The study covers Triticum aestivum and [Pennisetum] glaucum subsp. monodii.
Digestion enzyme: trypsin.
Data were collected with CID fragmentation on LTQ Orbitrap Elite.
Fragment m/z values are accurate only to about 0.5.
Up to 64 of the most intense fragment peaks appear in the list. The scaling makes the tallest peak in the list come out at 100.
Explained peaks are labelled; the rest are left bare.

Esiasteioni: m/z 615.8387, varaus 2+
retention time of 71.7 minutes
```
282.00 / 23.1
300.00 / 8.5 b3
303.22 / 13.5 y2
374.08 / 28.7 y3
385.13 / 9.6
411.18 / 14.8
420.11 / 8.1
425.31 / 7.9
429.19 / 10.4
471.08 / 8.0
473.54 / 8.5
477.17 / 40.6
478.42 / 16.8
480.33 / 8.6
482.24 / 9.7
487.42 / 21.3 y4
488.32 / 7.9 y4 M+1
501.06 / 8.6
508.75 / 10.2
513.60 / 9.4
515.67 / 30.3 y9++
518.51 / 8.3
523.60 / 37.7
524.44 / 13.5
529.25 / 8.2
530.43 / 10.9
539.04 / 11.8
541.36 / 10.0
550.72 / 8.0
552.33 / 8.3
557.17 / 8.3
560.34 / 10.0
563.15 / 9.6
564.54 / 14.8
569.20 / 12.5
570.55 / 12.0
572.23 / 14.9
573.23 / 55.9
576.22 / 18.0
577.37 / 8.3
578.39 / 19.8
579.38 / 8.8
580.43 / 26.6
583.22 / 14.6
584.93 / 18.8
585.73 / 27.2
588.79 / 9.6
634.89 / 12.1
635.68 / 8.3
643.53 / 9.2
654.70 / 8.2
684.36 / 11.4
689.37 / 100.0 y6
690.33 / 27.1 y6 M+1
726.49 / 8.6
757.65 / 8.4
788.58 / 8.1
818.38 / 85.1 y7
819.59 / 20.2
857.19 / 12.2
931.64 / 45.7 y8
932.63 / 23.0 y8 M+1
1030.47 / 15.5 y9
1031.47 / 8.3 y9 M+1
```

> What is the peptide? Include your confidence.
1. ISVLESDIAQR - 0.99